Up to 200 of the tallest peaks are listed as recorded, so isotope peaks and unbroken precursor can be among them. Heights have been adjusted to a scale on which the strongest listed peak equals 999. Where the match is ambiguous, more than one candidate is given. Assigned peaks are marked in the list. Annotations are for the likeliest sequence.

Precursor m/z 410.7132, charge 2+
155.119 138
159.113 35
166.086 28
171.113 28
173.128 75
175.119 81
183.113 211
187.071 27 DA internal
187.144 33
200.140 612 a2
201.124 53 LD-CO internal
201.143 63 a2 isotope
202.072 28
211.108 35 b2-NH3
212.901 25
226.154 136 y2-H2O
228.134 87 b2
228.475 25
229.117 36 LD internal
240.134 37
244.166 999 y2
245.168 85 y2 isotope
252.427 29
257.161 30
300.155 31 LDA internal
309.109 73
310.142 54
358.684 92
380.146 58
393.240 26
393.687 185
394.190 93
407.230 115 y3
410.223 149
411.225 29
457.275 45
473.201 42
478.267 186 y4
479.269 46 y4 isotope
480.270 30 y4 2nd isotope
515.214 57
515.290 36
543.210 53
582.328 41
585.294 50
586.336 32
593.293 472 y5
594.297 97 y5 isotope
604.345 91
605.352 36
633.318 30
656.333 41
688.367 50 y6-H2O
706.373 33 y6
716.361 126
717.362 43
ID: NLDAYPK
Confidence in the match: secure
Next best: none
Molecular formula: C37H57N9O12
Precursor mass error: -1.0 ppm
Intensity explained: 58%
Backbone bonds with an ion: 5 of 6
Observed mass: 819.412 Da

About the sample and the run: The sample derives from Nicotiana benthamiana. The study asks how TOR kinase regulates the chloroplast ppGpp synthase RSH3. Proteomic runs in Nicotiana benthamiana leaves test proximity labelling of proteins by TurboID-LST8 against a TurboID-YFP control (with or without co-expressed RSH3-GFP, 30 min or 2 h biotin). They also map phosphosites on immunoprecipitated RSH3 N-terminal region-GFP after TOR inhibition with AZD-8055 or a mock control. Conditions of this sample: material: leaf; treatment: biotin labelling; extract: streptavidin enrichment of biotinylated proteins. Protease: trypsin. The measurements used Q Exactive as the mass spectrometer and HCD for fragmentation.